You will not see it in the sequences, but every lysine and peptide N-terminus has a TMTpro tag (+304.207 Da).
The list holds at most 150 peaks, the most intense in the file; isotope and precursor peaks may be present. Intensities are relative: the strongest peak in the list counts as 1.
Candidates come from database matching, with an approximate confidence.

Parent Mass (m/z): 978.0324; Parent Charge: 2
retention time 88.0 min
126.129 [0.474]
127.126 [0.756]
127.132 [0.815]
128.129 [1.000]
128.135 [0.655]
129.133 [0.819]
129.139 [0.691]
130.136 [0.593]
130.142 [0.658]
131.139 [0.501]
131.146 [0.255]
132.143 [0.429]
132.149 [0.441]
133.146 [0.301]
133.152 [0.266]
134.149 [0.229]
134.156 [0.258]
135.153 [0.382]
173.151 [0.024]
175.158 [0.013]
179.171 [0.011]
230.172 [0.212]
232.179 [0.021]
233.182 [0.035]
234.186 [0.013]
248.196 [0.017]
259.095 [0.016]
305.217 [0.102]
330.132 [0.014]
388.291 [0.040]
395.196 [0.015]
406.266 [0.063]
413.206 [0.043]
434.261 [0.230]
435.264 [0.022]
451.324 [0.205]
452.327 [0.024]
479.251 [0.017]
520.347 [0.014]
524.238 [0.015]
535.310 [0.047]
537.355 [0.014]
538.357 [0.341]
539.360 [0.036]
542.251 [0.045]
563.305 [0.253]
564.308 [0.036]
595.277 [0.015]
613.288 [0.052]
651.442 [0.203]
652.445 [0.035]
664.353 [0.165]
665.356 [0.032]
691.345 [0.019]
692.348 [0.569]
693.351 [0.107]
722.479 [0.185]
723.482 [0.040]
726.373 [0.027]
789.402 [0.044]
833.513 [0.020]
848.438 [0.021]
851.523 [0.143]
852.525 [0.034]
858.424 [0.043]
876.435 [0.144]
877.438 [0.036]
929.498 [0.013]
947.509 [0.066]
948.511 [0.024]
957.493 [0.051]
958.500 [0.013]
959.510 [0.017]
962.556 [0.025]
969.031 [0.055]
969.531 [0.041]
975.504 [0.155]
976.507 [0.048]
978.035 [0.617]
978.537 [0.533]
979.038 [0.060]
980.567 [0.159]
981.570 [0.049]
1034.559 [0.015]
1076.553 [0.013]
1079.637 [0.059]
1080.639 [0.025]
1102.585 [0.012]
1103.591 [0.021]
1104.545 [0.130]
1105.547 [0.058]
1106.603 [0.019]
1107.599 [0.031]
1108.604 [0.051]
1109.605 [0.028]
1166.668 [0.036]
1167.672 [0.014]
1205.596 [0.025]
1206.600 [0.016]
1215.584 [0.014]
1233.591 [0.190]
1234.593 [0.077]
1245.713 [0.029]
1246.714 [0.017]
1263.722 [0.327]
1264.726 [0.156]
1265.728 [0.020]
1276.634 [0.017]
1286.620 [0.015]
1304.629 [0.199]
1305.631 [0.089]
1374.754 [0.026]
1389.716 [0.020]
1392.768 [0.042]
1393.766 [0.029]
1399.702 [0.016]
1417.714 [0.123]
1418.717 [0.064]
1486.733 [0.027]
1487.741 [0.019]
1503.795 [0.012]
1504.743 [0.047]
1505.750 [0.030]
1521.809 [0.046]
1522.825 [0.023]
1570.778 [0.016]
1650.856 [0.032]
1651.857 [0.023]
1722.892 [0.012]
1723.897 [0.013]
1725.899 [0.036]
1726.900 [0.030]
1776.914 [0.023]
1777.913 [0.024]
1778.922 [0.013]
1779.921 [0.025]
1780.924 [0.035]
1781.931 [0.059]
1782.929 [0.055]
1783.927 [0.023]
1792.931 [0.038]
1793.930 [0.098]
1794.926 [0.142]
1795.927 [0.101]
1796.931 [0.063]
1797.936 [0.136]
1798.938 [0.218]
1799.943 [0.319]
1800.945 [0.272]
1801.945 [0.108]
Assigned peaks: 126.129 is reporter ion, 127.126 is reporter ion, 127.132 is reporter ion, 128.129 is reporter ion, 128.135 is reporter ion, 129.133 is reporter ion, 129.139 is reporter ion, 130.136 is reporter ion, 130.142 is reporter ion, 131.139 is reporter ion, 131.146 is reporter ion, 132.143 is reporter ion, 132.149 is reporter ion, 133.146 is reporter ion, 133.152 is reporter ion, 134.149 is reporter ion, 134.156 is reporter ion, 135.153 is reporter ion, 259.095 is int. EE, 305.217 is whole tag, 330.132 is int. EEA, 406.266 is a_1, 413.206 is int. EPSV, 434.261 is b_1, 435.264 is b_1 isotope, 451.324 is y_1, 452.327 is y_1 isotope, 520.347 is y_2-H2O, 535.310 is a_2, 538.357 is y_2, 539.360 is y_2 isotope, 542.251 is int. PSVEE, 563.305 is b_2, 564.308 is b_2 isotope, 613.288 is int. PSVEEA, 651.442 is y_3, 652.445 is y_3 isotope, 664.353 is a_3, 665.356 is a_3 isotope, 692.348 is b_3, 693.351 is b_3 isotope, 722.479 is y_4, 723.482 is y_4 isotope, 789.402 is b_4, 833.513 is y_5-H2O, 848.438 is a_5, 851.523 is y_5, 852.525 is y_5 isotope, 858.424 is b_5-H2O, 876.435 is b_5, 877.438 is b_5 isotope, 947.509 is a_6, 948.511 is a_6 isotope, 957.493 is b_6-H2O, 958.500 is b_6-H2O isotope, 962.556 is y_6-H2O, 969.031 is precursor-H2O++, 969.531 is precursor-H2O++ isotope, 975.504 is b_6, 976.507 is b_6 isotope, 978.035 is precursor++, 978.537 is precursor++ isotope, 979.038 is precursor++ 2nd isotope, 980.567 is y_6, 981.570 is y_6 isotope, 1076.553 is a_7, 1079.637 is y_7, 1080.639 is y_7 isotope, 1104.545 is b_7, 1105.547 is b_7 isotope, 1166.668 is y_8, 1167.672 is y_8 isotope, 1205.596 is a_8, 1206.600 is a_8 isotope, 1215.584 is b_8-H2O, 1233.591 is b_8, 1234.593 is b_8 isotope, 1245.713 is y_9-H2O, 1246.714 is y_9-H2O isotope, 1263.722 is y_9, 1264.726 is y_9 isotope, 1265.728 is y_9 2nd isotope, 1276.634 is a_9, 1286.620 is b_9-H2O, 1304.629 is b_9, 1305.631 is b_9 isotope, 1374.754 is y_10-H2O, 1389.716 is a_10, 1392.768 is y_10, 1393.766 is y_10 isotope, 1399.702 is b_10-H2O, 1417.714 is b_10, 1418.717 is b_10 isotope, 1486.733 is b_11-H2O, 1487.741 is b_11-H2O isotope, 1503.795 is y_11-H2O, 1504.743 is b_11, 1505.750 is b_11 isotope, 1521.809 is y_11, 1522.825 is y_11 isotope
Candidate sequences:
1. EEEPSVEEALSK (99%)
PTMs: only the fixed ones | Elemental formula: C72[13C]14H141N15[15N]4O31 | Mass error: +5.6 ppm | Matched intensity: 87% | Neutral mass: 1954.050 Da | Order not fixed by the main ion series: none

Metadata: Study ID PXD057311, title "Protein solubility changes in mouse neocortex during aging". Species of origin: Mus musculus. Conditions of this sample: run type: fraction series; material: neocortex; fraction: basic pH fraction 30. For digestion, trypsin was used. Instrument: Orbitrap Exploris 480, HCD.